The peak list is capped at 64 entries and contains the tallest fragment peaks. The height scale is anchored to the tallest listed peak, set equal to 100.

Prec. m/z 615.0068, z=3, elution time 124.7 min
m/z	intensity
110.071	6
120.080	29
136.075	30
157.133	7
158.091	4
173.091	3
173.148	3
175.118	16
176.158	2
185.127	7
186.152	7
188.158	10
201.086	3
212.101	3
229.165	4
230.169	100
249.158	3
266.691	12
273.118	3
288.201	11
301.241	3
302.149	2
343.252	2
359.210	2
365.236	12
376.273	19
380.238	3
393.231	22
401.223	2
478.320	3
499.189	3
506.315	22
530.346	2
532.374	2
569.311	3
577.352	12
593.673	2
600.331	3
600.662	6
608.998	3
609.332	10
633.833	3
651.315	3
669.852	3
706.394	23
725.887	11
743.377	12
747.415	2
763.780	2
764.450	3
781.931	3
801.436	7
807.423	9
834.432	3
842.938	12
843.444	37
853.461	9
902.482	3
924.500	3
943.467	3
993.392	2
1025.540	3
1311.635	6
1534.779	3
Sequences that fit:
  [TMT6plex]-YLAEFATGNDRK[TMT6plex] (99%)
PTMs: a TMT 6/10/11-plex tag on the N-terminus and a TMT 6/10/11-plex tag on K12
Calculated monoisotopic mass: 1842.0041 Da
Precursor mass error: -3.0 ppm
Share of listed intensity explained: 66%
Backbone bonds with an ion: 9 of 11
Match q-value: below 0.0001
Precursor neutral mass: 1841.999 Da
Labelled peaks: immonium F (120.080); immonium Y (136.075); int. LA-CO (157.133); int. AT (173.091); int. LA (185.127); int. AE (201.086); tag ion (230.169); y2++ (266.691); int. TGN (273.118); a1 (365.236); y1 (376.273); b1 (393.231); y5-NH3++ (401.223); a2 (478.320); b2 (506.315); y2 (532.374); y8++ (569.311); b3 (577.352); precursor-H2O+++ (608.998); precursor-NH3+++ (609.332); y9++ (633.833); b4 (706.394); y11++ (725.887); y5-NH3 (801.436); b5 (853.461); y6-NH3 (902.482); b6 (924.500); b7 (1025.540); b10 (1311.635)

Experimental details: The study's record names Mus musculus and Rattus norvegicus. The sample was digested using trypsin. Data were collected on Q Exactive HF.